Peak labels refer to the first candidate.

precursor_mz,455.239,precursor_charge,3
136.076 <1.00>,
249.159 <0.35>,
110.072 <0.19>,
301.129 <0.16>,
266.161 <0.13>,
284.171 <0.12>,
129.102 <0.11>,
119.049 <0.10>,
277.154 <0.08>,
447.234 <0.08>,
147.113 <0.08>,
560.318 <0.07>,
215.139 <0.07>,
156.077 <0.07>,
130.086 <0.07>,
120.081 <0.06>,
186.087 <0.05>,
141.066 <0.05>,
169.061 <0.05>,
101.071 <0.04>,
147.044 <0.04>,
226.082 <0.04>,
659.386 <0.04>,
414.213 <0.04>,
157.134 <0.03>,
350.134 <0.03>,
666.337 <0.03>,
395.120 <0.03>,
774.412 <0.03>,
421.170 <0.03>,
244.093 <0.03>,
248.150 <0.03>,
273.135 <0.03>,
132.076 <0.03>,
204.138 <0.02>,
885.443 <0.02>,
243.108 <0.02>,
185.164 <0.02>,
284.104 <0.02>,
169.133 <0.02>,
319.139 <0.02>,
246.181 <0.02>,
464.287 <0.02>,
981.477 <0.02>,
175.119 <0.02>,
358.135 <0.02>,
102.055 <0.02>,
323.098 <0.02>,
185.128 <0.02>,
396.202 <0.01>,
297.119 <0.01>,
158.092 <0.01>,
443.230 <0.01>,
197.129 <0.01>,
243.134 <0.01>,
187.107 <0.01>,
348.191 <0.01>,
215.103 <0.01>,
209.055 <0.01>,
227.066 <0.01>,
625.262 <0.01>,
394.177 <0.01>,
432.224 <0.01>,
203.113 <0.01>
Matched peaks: {"Imm-Q": 101.071, "Imm-H": 110.072, "y1-H2O": 129.102, "y1-NH3": 130.086, "Imm-Y": 136.076, "y1": 147.113, "LA-CO internal": 157.134, "AN-CO internal": 158.092, "LA internal": 185.128, "AN internal": 186.087, "DV-CO internal": 187.107, "DV internal": 215.103, "NQ internal": 243.108, "QD internal": 244.093, "a2": 249.159, "y2-H2O": 266.161, "YH-CO internal": 273.135, "b2": 277.154, "y2": 284.171, "YH internal": 301.129, "b3": 348.191, "NQD internal": 358.135, "LYH internal": 414.213, "y7-NH3²⁺": 443.230, "y3": 447.234, "y4": 560.318, "y5": 659.386, "y6": 774.412, "y7-NH3": 885.443}
Best match: YLANQDVLYHK
Match probability: 99%
Mods: none
Calculated monoisotopic mass: 1362.6932 Da
Intensity explained: 74%
Cleavages seen: 8 of 10
Precursor neutral mass: 1362.695 Da
Order taken from the database: Y1-L2, N4-Q5

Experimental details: The sample was prepared from Priestia megaterium NBRC 15308 = ATCC 14581. The sample: strain: NBRC 15308 (ATCC 14581). The digesting enzyme was trypsin. Which instrument? Q Exactive.